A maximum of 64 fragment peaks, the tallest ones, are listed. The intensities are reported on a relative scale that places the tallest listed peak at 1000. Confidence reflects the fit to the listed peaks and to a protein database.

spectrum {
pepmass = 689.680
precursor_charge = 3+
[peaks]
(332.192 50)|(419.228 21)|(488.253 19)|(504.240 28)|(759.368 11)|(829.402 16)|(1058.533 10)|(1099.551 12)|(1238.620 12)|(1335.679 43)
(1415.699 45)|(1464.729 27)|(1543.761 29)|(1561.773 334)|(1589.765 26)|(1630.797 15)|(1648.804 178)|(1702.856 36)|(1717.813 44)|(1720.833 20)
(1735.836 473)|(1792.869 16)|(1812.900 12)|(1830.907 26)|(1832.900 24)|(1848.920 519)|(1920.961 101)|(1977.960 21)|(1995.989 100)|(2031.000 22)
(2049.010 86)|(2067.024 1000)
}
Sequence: none found
Measured neutral mass: 2066.018 Da

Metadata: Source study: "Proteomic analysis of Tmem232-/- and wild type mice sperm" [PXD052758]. Sample origin: Mus musculus. The sample: material: sperm from caudal epididymis; time: 8 weeks old; multiplexed genotypes: Tmem232 knockout and wild type. The digestion used trypsin. The instrument in this experiment was timsTOF Pro. Fragment peaks have been charge-reduced to 1+ wherever their charge could be determined.